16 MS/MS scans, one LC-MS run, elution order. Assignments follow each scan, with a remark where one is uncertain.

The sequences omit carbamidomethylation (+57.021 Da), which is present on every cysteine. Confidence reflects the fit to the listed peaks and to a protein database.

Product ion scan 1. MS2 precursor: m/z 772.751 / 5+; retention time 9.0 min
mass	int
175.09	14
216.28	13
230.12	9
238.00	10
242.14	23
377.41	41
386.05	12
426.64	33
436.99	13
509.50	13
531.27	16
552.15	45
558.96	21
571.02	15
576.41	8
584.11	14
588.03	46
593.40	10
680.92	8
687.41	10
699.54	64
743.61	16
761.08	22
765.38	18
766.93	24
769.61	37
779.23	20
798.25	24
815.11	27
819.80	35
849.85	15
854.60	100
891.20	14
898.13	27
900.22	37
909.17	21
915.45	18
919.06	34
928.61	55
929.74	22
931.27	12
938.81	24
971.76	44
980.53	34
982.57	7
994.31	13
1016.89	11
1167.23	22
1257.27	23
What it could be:
1. IKVENDNDEDQENQQHQPHQQHHSQQQQQQR at M+1 (75%)
Measured neutral mass: 3858.719 Da (M+1 peak)
Peak identities: y1 175.09, y3^2 216.28, y4 558.96, y6 815.11, y9 1167.23, b2 242.14, b5 584.11, b15^2 900.22, y6-17 798.25, b15-18^2 891.20, y16^3 or y5 687.41, b22^3 or y14^2 898.13

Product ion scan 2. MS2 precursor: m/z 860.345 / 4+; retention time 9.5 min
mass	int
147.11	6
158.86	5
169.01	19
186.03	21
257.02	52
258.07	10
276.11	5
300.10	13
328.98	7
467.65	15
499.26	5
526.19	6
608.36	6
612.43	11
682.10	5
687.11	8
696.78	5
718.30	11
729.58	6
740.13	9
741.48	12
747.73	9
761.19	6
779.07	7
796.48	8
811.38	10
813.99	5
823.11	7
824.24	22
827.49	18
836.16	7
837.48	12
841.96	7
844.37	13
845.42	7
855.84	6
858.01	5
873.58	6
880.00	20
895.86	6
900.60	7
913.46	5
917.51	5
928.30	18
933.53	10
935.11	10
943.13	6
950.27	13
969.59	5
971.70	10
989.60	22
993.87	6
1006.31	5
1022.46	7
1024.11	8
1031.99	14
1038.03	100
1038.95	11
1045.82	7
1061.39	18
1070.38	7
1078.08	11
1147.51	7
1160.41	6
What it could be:
1. ANAAPVEKHEDN[Deamidated]DDDQDDENSGEEEHSSPEK (35%)
2. ANAAPVEKHEDNDDDQDDEN[Deamidated]SGEEEHSSPEK (25%)
3. ANAAPVEKHEDNDDDQ[Deamidated]DDENSGEEEHSSPEK (10%)
Positional isomers that this scan does not fully resolve.
Measured neutral mass: 3437.351 Da
Peak identities under the best match: y1 147.11, y2 276.11, y11^2 608.36, y18^2 1024.11, y27^3 1038.03, b2 186.03, b3 257.02, b13^2 696.78, b17^2 933.53, b2-17 169.01, a4 300.10

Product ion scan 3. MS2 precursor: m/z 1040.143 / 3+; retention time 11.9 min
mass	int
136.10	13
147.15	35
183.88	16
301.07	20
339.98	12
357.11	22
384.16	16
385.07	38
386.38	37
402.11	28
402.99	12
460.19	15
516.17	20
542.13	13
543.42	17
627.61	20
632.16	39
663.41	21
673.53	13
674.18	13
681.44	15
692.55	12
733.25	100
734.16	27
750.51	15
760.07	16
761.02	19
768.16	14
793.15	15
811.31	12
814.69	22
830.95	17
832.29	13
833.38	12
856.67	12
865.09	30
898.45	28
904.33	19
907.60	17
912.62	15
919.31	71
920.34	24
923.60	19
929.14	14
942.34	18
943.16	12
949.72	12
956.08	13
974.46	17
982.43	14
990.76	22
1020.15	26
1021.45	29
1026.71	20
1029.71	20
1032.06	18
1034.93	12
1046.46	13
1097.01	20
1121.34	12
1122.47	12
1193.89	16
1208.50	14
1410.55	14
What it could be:
1. VSNTASTTSHMTTTNSSN[Deamidated]SSTTSVTTQQQK (65%)
2. VSNTASTTSHMTTTN[Deamidated]SSNSSTTSVTTQQQK (15%)
3. VSNTASTTSHMTTTNSSNSSTTSVTTQQQK at M+1 (5%)
Measured neutral mass: 3117.407 Da
Peak identities under the best match: y1 147.15, y5 632.16, y6 733.25, y7 832.29, y8 919.31, y8^2 460.19, y10 1121.34, y11 1208.50, y13 1410.55, y15^2 793.15, b3 301.07, b4 402.11, b15^2 768.16, b16^2 811.31, b18^2 912.62, b19^2 956.08, b24^2 1193.89, b4-18 384.16, b6-18 542.13, y3-18 or b4-17 385.07, y6 13C 734.16, y8 13C 920.34

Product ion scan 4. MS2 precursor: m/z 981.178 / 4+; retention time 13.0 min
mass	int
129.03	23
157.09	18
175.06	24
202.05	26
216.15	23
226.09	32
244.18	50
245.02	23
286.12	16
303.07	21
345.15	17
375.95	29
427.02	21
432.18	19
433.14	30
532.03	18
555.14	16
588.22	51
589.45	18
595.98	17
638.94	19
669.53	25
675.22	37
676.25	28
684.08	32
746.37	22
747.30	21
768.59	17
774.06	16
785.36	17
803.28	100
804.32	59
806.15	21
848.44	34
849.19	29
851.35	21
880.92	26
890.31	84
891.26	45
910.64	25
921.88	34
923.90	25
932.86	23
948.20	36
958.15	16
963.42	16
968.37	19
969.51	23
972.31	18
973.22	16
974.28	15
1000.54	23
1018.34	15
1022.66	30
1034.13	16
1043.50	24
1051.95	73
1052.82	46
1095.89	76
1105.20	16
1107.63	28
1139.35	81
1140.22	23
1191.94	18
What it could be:
1. SSESSIDEHPAAGSSSPSQNQENNSNSSSQSGASGVSTPK at M+1 (80%)
Measured neutral mass: 3920.683 Da (M+1 peak)
Peak identities: y2 244.18, y3 345.15, y4 432.18, y6 588.22, y7 675.22, y8 746.37, y9 803.28, y10 890.31, y11 1018.34, b2 175.06, b9 972.31, y1-18 129.03, y2-18 226.09, b20-18^2 969.51, y9 13C 804.32, y10 13C 891.26

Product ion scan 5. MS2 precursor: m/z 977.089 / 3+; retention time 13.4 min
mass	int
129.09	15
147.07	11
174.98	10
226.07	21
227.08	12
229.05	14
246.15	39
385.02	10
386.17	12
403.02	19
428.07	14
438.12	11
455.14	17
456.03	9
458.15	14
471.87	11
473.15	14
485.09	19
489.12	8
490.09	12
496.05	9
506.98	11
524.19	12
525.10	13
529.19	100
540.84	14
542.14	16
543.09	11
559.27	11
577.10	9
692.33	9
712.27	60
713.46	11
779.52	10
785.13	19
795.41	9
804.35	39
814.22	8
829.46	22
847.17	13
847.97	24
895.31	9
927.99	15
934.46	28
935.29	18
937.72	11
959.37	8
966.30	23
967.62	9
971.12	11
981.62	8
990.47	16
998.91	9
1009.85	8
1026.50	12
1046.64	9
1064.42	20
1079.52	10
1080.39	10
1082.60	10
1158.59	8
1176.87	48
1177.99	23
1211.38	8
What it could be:
1. SSNNSSPQMQSSSPSPASSN[Deamidated]HANDPADVK (45%)
2. SSNNSSPQMQ[Deamidated]SSSPSPASSNHANDPADVK (15%)
Positional isomers that this scan does not fully resolve.
Measured neutral mass: 2928.245 Da
Peak identities under the best match: y1 147.07, y2 246.15, y5 529.19, y8 829.46, y9 966.30, y14^2 712.27, y16^2 804.35, y17^2 847.97, y20^2 998.91, y23^2 1176.87, y24^3 814.22, b2 174.98, b4 403.02, b5 490.09, b6 577.10, y1-18 129.09, y2-17 229.05, y24-18^2 1211.38, b4-18 385.02, b5-17 473.15, b8-17 or y23^3 785.13, y21^2 or y10-17 1064.42, precursor-18^3 971.12

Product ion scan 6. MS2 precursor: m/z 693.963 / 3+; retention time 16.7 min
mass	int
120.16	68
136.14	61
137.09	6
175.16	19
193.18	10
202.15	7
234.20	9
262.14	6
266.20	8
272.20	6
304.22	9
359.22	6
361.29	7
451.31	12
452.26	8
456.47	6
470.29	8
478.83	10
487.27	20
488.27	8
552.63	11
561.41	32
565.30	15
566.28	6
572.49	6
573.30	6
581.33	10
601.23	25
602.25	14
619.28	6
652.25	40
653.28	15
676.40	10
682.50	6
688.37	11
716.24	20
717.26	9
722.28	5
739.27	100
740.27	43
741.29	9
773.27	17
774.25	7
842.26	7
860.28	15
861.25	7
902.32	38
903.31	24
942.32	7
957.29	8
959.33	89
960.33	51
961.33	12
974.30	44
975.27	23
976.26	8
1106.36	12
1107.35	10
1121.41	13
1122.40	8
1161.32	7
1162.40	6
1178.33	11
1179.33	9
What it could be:
1. RDSQNN[Deamidated]GSNFGYSSNFER (85%)
2. RDSQN[Deamidated]NGSNFGYSSNFER (10%)
Positional isomers that this scan does not fully resolve.
Calculated mass: 2078.8678 Da
Intensity explained: 80%
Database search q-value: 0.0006
Measured neutral mass: 2078.867 Da
Peak identities under the best match: y1 175.16, y2 304.22, y3 451.31, y4 565.30, y5 652.25, y6 739.27, y7 902.32, y8 959.33, y9 1106.36, b2 272.20, b3 359.22, b4 487.27, b5 601.23, b6 716.24, b7 773.27, b8 860.28, b9 974.30, b10 1121.41, b10^2 561.41, b11 1178.33, y6-17 722.28, y8-17 942.32, b8-18 842.26, b9-17 957.29, b9-18^2 478.83, a5 573.30, b10-17^2 or b10-18^2 552.63, imm F 120.16, imm Y 136.14, b4 13C 488.27, y4 13C 566.28, y5 13C 653.28, b6 13C 717.26, b7 13C 774.25, y7 13C 903.31, y8 13C 960.33, b9 13C 975.27, y9 13C 1107.35, b10 13C 1122.40, b11 13C 1179.33

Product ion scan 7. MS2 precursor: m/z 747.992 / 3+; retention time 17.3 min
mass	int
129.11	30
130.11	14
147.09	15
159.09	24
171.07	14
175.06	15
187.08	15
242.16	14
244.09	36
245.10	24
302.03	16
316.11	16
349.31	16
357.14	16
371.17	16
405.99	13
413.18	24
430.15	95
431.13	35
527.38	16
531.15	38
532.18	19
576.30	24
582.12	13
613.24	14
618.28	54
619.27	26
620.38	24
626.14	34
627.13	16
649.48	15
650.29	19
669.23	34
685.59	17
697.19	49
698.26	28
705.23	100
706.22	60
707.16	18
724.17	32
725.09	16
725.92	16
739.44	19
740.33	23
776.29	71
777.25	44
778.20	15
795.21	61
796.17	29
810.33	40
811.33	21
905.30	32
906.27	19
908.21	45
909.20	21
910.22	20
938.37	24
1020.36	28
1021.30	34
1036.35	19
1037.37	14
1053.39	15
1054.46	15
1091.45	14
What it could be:
1. RDVS[Phospho]GEALQDADEASSTPTGR (98%)
Calculated mass: 2240.9547 Da
Intensity explained: 72%
Measured neutral mass: 2240.954 Da
Peak identities: y1 175.06, y4 430.15, y5 531.15, y6 618.28, y7 705.23, y8 776.29, y9 905.30, y10 1020.36, y11 1091.45, b3 371.17, b6 724.17, b7 795.21, b8 908.21, b9 1036.35, b10^2 576.30, b12^2 669.23, y3-17 316.11, b6-98 626.14, b7-98 697.19, b7-98^2 349.31, b8-98 810.33, b9-98 938.37, b10-98 1053.39, b10-98^2 527.38, a1 129.11, a2 244.09, y4 13C 431.13, y6 13C 619.27, b6-98 13C 627.13, b7-98 13C 698.26, y7 13C 706.22, b6 13C 725.09, y8 13C 777.25, b7 13C 796.17, b8-98 13C 811.33, b8 13C 909.20, b9 13C 1037.37

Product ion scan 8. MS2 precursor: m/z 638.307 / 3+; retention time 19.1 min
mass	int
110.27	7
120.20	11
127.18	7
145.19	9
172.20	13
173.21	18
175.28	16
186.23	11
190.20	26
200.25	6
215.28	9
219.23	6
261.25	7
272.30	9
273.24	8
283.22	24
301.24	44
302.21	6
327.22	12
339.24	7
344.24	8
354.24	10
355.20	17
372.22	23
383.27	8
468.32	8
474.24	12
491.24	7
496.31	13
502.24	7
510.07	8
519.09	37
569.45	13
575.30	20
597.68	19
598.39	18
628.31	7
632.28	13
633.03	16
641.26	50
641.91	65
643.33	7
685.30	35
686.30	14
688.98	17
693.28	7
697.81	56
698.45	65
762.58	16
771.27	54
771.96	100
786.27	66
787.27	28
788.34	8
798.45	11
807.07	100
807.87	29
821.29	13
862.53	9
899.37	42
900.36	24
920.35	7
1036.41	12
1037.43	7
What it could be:
1. N[Deamidated]GQAFLSGTHLTGGGAMHR (95%)
Calculated mass: 1911.9010 Da
Intensity explained: 59%
Measured neutral mass: 1911.899 Da
Peak identities: y1 175.28, y6 628.31, y7 685.30, y8 786.27, y10 1036.41, y11^2 569.45, y12^2 597.68, y13^2 641.26, y14^2 697.81, y15^2 771.27, y16^2 807.07, b2 173.21, b3 301.24, b4 372.22, b6 632.28, b13^2 643.33, y4-18 496.31, y14-18^2 688.98, y15-18^2 762.58, b3-18 283.22, b4-18 354.24, b4-17 355.20, b5-17 502.24, a2 145.19, a4 344.24, a5 491.24, y10^2 or b5 519.09, y9 or y18^2 899.37, imm H 110.27, imm F 120.20, y7 13C 686.30, y8 13C 787.27, y10 13C 1037.43

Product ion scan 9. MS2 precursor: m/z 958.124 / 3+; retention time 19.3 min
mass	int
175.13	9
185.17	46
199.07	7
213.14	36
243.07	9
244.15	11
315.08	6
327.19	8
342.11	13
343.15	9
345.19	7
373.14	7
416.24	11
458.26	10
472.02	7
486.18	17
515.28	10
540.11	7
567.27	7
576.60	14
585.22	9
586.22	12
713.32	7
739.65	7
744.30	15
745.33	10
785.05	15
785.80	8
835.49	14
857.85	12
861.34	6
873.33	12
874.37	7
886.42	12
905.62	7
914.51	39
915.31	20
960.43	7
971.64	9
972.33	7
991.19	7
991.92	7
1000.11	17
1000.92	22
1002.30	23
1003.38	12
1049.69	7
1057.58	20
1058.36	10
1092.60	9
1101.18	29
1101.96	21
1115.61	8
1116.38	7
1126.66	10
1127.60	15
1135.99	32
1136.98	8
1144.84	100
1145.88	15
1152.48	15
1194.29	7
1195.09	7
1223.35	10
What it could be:
1. VLESGVSSN[Deamidated]GNGTTGSGDHIEEGTAVQLR (80%)
2. VLESGVSSNGN[Deamidated]GTTGSGDHIEEGTAVQLR (15%)
Positional isomers that this scan does not fully resolve.
Measured neutral mass: 2871.350 Da
Peak identities under the best match: y1 175.13, y3 416.24, y4 515.28, y5 586.22, y7 744.30, y8 873.33, y9 1002.30, y10 1115.61, y15^2 785.05, y16^2 835.49, y17^2 886.42, y18^2 914.51, y19^2 971.64, y20^2 1000.11, y21^2 1057.58, y22^2 1101.18, y23^2 1144.84, b2 213.14, b3 342.11, b5 486.18, b6 585.22, b21^2 1000.92, b6-18 567.27, a2 185.17, y9 13C 1003.38

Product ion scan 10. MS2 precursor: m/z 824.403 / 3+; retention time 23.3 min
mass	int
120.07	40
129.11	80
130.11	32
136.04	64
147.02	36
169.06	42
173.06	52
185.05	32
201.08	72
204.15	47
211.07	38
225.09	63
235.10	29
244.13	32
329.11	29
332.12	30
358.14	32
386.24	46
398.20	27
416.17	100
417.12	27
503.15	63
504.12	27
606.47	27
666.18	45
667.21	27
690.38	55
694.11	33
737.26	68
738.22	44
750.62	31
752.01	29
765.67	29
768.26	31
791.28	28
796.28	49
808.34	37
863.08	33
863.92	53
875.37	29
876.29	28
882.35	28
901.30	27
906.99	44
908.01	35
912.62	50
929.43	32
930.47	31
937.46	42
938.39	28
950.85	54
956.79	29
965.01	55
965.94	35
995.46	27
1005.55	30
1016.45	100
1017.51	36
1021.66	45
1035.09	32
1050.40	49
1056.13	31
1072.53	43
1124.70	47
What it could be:
1. AEQTLDAQN[Deamidated]GKYTLSIAYSPDGK (85%)
Calculated mass: 2470.1864 Da
Intensity explained: 40%
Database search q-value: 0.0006
Measured neutral mass: 2470.187 Da
Peak identities: y1 147.02, y2 204.15, y4 416.17, y5 503.15, y6 666.18, y7 737.26, y9 937.46, y10 1050.40, y14^2 750.62, y15^2 808.34, y18^2 965.01, y19^2 1021.66, b2 201.08, b3 329.11, b14^2 768.26, y1-18 129.11, y4-18 398.20, a2 173.06, imm Y 136.04, y4 13C 417.12, y5 13C 504.12, y9 13C 938.39

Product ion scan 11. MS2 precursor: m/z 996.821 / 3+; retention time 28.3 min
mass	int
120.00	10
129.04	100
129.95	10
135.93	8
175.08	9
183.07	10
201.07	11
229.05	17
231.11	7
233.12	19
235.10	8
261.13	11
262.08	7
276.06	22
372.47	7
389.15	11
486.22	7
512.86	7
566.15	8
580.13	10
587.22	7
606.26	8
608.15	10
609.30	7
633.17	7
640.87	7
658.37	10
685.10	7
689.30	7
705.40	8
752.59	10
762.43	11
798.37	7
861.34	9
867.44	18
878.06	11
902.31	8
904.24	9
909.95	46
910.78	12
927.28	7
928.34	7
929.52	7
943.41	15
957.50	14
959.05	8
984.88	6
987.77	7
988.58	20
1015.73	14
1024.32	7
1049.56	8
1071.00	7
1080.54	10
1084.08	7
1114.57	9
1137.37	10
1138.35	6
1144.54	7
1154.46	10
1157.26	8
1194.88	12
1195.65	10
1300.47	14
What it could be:
1. IFKPITEEDINNYEKEYVESELER at M+1 (55%)
2. IFKPITEEDIN[Deamidated]NYEKEYVESELER (25%)
Measured neutral mass: 2987.441 Da (M+1 peak)
Peak identities under the best match: y1 175.08, y5 633.17, y6 762.43, y7 861.34, y8 1024.32, y8^2 512.86, y16^2 1015.73, y18^2 1144.54, y19^2 1194.88, y22^3 909.95, y23^3 959.05, b2 261.13, b3 389.15, b4 486.22, y17-18^2 1071.00, a2 233.12, b11 or y21^2 1300.47, imm F 120.00, imm Y 135.93

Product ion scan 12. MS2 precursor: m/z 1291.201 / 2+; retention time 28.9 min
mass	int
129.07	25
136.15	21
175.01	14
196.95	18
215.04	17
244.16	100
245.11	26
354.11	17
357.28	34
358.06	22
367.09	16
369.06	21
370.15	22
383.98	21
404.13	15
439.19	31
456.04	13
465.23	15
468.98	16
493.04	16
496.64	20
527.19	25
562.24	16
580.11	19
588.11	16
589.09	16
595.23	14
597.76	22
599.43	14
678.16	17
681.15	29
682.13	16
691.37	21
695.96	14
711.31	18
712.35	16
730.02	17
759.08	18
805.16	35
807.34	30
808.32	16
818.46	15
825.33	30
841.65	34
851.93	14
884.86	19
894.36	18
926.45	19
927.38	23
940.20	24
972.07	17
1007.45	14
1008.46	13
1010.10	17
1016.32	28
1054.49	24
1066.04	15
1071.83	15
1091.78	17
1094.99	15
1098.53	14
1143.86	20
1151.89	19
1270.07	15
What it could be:
1. TPVSAAANLSIQNAGSSGATAIQIIPK at M+1 (40%)
2. TPVSAAANLSIQN[Deamidated]AGSSGATAIQIIPK (10%)
Measured neutral mass: 2580.387 Da (M+1 peak)
Peak identities under the best match: y2 244.16, y3 357.28, y6 711.31, y11 1098.53, b5 456.04, b6 527.19, b9 825.33, y1-18 129.07, b4-18 367.09, b9-18 807.34, b10-18 894.36, b11-18 1007.45

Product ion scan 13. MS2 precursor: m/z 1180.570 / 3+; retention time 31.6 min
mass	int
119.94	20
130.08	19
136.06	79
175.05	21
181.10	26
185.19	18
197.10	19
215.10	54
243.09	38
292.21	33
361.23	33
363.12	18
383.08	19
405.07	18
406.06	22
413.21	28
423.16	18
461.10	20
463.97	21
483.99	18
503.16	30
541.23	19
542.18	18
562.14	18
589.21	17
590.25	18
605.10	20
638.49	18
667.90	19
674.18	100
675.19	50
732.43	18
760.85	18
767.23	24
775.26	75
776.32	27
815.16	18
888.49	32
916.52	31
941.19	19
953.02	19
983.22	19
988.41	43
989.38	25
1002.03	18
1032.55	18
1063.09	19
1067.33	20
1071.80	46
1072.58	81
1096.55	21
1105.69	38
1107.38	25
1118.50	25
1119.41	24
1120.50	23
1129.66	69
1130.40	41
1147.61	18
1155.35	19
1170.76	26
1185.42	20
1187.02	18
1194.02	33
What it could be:
1. ELYQADSM[Oxidation]TLLDPADEKLLEEETLTPTDSVR at M+1 (90%)
Calculated mass: 3537.6920 Da
Intensity explained: 42%
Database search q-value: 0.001
Measured neutral mass: 3538.688 Da (M+1 peak)
Peak identities: y1 175.05, y3 361.23, y3^2 181.10, y6 674.18, y7 775.26, y8 888.49, y10 1118.50, y17^2 988.41, y19^2 1071.80, y20^2 1129.66, b2 243.09, b3 406.06, b5 605.10, y19-18^2 1063.09, a2 215.10, imm Y 136.06, y6 13C 675.19, y7 13C 776.32

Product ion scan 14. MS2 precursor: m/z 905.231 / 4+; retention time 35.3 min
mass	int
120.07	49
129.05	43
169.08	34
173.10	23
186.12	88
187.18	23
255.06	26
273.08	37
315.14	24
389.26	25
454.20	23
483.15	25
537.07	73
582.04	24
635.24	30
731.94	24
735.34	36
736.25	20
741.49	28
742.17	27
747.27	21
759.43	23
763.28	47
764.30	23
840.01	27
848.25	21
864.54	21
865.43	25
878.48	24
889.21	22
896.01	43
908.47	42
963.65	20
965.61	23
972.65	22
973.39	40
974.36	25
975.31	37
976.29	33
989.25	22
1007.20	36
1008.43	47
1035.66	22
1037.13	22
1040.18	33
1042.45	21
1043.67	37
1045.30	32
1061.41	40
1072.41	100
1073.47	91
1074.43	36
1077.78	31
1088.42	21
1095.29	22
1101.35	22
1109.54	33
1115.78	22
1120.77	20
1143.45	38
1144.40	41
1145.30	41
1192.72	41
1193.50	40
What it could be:
1. GQSLNVN[Deamidated]GLVHIPGLGDFQLSQVVAPPDPYKLDK at M+1 (70%)
2. GQSLN[Deamidated]VNGLVHIPGLGDFQLSQVVAPPDPYKLDK at M+1 (10%)
3. GQSLNVNGLVHIPGLGDFQ[Deamidated]LSQVVAPPDPYKLDK at M+1 (5%)
Measured neutral mass: 3616.895 Da (M+1 peak)
Peak identities under the best match: y6 763.28, y7 878.48, y8 975.31, y9 1072.41, y10 1143.45, y13^2 735.34, y17^2 973.39, y21^2 1144.40, y22^2 1192.72, y30^3 1077.78, b2 186.12, b3 273.08, y1-18 129.05, b3-18 255.06, b5-17 483.15, y20^2 or y31^3 1115.78, imm F 120.07, y6 13C 764.30

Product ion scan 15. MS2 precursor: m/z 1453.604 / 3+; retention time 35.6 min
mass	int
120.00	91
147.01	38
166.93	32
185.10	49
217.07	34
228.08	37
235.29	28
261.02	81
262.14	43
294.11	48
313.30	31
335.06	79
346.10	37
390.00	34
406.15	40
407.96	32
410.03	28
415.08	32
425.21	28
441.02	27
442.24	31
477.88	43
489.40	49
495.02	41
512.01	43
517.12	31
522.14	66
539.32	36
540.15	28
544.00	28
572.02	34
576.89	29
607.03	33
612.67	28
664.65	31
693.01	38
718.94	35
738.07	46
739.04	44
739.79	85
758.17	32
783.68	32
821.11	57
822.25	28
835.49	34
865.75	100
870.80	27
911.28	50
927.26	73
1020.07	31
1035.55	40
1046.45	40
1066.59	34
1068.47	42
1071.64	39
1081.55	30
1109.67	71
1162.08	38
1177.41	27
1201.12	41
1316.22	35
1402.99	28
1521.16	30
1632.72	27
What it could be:
1. EMFSFNPDLVDDGPMEEGDAAFDVYNREDDDDNAVEFK at M+1 (60%)
2. EMFSFNPDLVDDGPMEEGDAAFDVYN[Deamidated]REDDDDNAVEFK (20%)
The extra dalton could be deamidation or an isotope peak.
Measured neutral mass: 4357.790 Da (M+1 peak)
Peak identities under the best match: y1 147.01, y2 294.11, y4 522.14, b2 261.02, b3 407.96, b4 495.02, b9 or y18^2 1081.55, imm F 120.00

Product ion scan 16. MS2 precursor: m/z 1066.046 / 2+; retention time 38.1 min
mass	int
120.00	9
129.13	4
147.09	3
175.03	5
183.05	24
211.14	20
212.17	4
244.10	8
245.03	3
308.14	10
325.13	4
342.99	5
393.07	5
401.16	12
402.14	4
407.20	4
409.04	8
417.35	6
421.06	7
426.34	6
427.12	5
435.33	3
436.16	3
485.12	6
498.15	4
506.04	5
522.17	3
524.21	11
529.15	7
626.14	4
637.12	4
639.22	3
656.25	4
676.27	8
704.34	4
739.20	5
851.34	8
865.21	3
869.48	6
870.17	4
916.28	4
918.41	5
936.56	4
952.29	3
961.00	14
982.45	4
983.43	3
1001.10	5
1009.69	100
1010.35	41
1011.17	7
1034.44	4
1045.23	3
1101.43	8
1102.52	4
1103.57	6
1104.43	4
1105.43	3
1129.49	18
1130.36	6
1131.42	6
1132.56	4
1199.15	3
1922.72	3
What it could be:
1. LPPLTN[Deamidated]DLYWQIFQPER (90%)
2. LPPLTNDLYWQ[Deamidated]IFQPER (5%)
Positional isomers that this scan does not fully resolve.
Calculated mass: 2130.0786 Da
Intensity explained: 53%
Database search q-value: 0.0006
Measured neutral mass: 2130.077 Da
Peak identities under the best match: y1 175.03, y3 401.16, y4 529.15, y5 676.27, y8 1103.57, y15^2 961.00, y16^2 1009.69, b2 211.14, b3 308.14, b5 522.17, b9-18 1010.35, a2 183.05, imm F 120.00, y3 13C 402.14, b9-18 13C 1011.17, y8 13C 1104.43

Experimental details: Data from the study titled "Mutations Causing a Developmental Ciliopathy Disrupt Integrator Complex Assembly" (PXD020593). Species in the dataset: Drosophila melanogaster and Homo sapiens. The study identifies INTS13 germline variants in families with an oral-facial-digital ciliopathy and tests how they affect Integrator complex assembly. These runs are affinity pull-downs from nuclear extracts of S2 cells expressing tagged wild-type INTS13, the two patient-derived INTS13 variants, or INTS15, compared with control pull-downs, to identify co-purifying Integrator subunits. Digestion protease: trypsin. Note that the instrument was Orbitrap Fusion. Fragment tolerance: 0.5 m/z.